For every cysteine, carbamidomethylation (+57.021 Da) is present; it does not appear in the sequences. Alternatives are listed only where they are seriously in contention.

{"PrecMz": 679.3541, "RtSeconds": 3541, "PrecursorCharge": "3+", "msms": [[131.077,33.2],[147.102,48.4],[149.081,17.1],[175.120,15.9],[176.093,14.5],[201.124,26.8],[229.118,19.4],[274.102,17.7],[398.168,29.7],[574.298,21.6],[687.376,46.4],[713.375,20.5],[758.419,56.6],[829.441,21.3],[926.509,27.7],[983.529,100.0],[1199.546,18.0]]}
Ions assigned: 175.120 [y1+] | 201.124 [a2+] | 229.118 [b2+] | 398.168 [internal PAND] | 574.298 [y5+] | 687.376 [y6+] | 758.419 [y7+] | 926.509 [y9+] | 983.529 [y10+]
Top candidate: DLINTPANDVGPAALEQAAR, fairly confident, 90%
Chemical formula: C86H142N26O31 | Calculated monoisotopic mass: 2035.0334 Da | Precursor mass error: +3.5 ppm | Intensity explained: 64% | Cleavages seen: 7 of 19 | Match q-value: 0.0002 | From protein: Cytosol aminopeptidase family protein (BruAb1_2154, Q57A85) | Taxon: Brucella abortus | Residues the ladder does not order: D1-L2, I3-V10, P12-A13, E16-A19

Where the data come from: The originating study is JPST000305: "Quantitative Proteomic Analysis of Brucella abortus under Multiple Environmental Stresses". Sample from Brucella abortus. Brucella abortus was exposed for 3 h to seven single stresses (serum, nutrient starvation, acid/heat/salt/osmotic, peroxide/nitric oxide, oxygen deficiency, iron limitation, polymyxin B) and a combined multi-stress, then compared with a control grown in tryptic soy broth. Label-free proteomics quantified the proteome changes, with two biological and two technical replicates per condition. Recorded for this sample: strain: 104-M; material: cells. Proteolysis was carried out with trypsin. The data come from Q Exactive.